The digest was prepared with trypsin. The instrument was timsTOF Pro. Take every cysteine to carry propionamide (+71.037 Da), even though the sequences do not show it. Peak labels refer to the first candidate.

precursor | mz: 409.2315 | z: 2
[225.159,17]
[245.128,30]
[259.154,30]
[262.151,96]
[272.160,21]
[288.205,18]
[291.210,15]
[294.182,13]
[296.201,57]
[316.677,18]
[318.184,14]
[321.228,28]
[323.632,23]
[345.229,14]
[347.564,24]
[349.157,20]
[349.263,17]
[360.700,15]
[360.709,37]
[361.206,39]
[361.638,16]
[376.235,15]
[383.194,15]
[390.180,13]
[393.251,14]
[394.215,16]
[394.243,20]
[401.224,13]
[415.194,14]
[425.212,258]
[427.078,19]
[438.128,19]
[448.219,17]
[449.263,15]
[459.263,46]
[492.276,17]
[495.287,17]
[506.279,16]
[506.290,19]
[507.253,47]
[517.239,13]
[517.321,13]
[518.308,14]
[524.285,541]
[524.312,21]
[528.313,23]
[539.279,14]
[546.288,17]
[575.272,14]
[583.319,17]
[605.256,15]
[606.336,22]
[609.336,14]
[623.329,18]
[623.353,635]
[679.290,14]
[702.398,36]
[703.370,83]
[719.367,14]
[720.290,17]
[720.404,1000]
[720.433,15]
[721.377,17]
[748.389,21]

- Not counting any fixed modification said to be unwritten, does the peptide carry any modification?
  None.

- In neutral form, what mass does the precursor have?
  Result 816.448 Da; calc: (m/z − 1.00728) × 2.

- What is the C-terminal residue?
  R = arginine.

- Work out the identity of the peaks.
  - y2+ +SR, 262.151
- y3+ +Y, 425.212
- y4+ +V, 524.285
- y5+ +V, 623.353
- y6+ +P, 720.404
- y6++, 360.709
- b3+ +PPV, 294.182
- b4+ +V, 393.251
- y2-NH3+, 245.128
- y4-NH3+, 507.253
- y6-H2O+, 702.398
- PVVY internal, 459.263

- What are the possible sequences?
  PPVVYSR
Certainty: 0.99
Next best: none in contention

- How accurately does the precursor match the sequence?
  Against the calculated m/z of 409.2320, the error is -1.1 ppm.

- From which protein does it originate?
  Cytosolic acyl coenzyme A thioester hydrolase (ACOT7, O00154), residues 177 to 183.